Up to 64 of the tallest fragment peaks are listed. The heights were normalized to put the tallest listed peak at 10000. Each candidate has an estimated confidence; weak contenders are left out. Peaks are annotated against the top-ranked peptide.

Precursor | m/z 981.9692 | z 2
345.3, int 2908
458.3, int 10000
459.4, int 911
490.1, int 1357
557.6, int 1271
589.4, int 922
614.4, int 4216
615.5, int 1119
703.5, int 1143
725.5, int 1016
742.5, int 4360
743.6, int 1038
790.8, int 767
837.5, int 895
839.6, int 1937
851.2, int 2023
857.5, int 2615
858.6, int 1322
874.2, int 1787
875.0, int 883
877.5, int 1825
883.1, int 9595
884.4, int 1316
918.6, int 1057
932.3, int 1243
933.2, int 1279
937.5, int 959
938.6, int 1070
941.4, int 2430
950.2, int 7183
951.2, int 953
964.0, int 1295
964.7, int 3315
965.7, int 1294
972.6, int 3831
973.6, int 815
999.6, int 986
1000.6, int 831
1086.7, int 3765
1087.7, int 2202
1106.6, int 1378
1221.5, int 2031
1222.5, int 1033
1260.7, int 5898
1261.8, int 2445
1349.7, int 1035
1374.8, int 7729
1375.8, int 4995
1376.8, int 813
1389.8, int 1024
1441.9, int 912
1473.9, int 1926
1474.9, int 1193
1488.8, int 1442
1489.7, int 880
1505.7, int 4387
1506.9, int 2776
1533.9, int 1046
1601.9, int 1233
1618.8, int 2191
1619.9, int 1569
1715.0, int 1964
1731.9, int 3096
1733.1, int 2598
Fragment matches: y3 +LGR at 345.3, y4 +L at 458.3, y5 +V at 557.6, y6 +G at 614.4, y7 +Q at 742.5, y8 +D at 857.5, y9 +D at 972.6, y10 +N at 1086.7, y11 +C(pam) at 1260.7, y12 +N at 1374.8, y13 +V at 1473.9, y16^2 +SGM(ox) at 883.1, b6 at 589.4, b7 +N at 703.5, b8 +C(pam) at 877.5, b10 +ND at 1106.6, b11 +D at 1221.5, b12 +Q at 1349.7, b14 +GV at 1505.7, b15 +L at 1618.8, b16 +L at 1731.9, y7-NH3 at 725.5, b15-NH3 at 1601.9, y15^2 or y8-H2O at 839.6, y4 13C at 459.4, y6 13C at 615.5, y7 13C at 743.6, y8 13C at 858.6, y9 13C at 973.6, y10 13C at 1087.7, b11 13C at 1222.5, y11 13C at 1261.8, y12 13C at 1375.8, y13 13C at 1474.9, b14 13C at 1506.9, b15 13C at 1619.9, b16 13C at 1733.1
Best candidate: VVSGM(ox)VNC(pam)NDDQGVLLGR (confidence 0.90)
Molecular formula: C79H135N25O29S2
Mass error: -3.1 ppm
Share of listed intensity explained: 72%
Protein: Protein-glutamine gamma-glutamyltransferase 2 (TGM2, P21980)
Order taken from the database: S3-M5, G17-R18

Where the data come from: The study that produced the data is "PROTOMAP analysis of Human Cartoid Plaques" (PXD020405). The biological source of the sample is Homo sapiens. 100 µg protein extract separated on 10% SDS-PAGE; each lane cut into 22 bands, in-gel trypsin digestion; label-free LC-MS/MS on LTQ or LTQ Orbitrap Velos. Experimental condition: material: carotid atherosclerotic plaque tissue; clinical group: carotid atherosclerosis; method: SDS-PAGE in-gel tryptic digest, label-free LC-MS/MS; fraction: gel band 7. Proteins were proteolysed with trypsin. Fragmentation by CID. MS2 resolution: low (0.5 m/z tolerance).